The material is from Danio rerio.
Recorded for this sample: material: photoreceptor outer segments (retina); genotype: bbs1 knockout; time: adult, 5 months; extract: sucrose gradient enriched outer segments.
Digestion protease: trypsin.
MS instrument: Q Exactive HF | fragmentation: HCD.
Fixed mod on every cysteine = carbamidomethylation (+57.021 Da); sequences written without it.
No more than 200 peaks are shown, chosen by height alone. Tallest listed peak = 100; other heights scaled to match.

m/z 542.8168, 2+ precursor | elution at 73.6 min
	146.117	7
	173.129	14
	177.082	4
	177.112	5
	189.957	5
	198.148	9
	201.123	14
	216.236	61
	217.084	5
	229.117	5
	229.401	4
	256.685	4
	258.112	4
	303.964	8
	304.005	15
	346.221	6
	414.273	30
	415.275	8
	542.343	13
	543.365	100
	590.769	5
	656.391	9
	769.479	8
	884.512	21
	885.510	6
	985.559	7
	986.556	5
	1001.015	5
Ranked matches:
- VTDLEIPGLK (prob. 99%)
PTMs: none; Chemical formula: C49H85N11O16; Calculated mass: 1083.6176 Da; Backbone bonds with an ion: 5 of 9; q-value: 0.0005; Organism: Danio rerio; Stretches of unproven order: E5-I6, P7-K10
Fragment assignments: 173.129: a2 | 201.123: b2 | 217.084: int(TD) | 229.117: int(DL) | 414.273: y4 | 415.275: y4 isotope | 656.391: y6 | 769.479: y7 | 884.512: y8 | 885.510: y8 isotope | 985.559: y9 | 986.556: y9 isotope